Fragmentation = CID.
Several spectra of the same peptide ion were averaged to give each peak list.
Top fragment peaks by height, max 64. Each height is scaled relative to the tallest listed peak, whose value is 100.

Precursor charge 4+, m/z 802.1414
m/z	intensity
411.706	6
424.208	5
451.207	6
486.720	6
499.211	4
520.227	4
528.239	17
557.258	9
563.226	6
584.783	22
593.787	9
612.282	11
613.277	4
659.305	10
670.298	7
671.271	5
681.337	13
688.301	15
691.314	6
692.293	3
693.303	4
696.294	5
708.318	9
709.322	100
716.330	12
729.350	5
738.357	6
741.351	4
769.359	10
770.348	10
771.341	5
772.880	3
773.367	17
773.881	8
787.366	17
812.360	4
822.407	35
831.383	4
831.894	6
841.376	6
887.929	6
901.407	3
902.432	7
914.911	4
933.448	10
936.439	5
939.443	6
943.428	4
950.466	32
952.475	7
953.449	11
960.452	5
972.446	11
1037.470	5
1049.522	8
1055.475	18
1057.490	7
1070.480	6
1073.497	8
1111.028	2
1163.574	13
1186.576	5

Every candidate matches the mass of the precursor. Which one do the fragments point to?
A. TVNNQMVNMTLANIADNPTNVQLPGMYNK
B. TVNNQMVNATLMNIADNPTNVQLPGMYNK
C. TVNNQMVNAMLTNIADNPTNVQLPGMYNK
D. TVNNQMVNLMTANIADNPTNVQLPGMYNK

Answer: B

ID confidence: almost certain, 99%
Fragment assignments:
709.322 → y6+
822.407 → y7+
950.466 → y8+
1055.475 → b10-H2O+
787.366 → b7+
688.301 → b6+
1163.574 → y10+
681.337 → y12++
972.446 → b9+
612.282 → y5+
770.348 → b7-NH3+
933.448 → y8-NH3+
769.359 → b7-H2O+
557.258 → b5+
1049.522 → y9+
1073.497 → b10+
670.298 → b6-H2O+
831.894 → y15++ iso1
563.226 → int(PGMYN)
738.357 → y13++
411.706 → y7++
887.929 → y16++
1186.576 → b11+
771.341 → b7-NH3+ iso1
671.271 → b6-NH3+
729.350 → y13-H2O++
936.439 → y17-NH3++
424.208 → y3+
831.383 → y15++
613.277 → y5+ iso1
901.407 → b8+
692.293 → y6-NH3+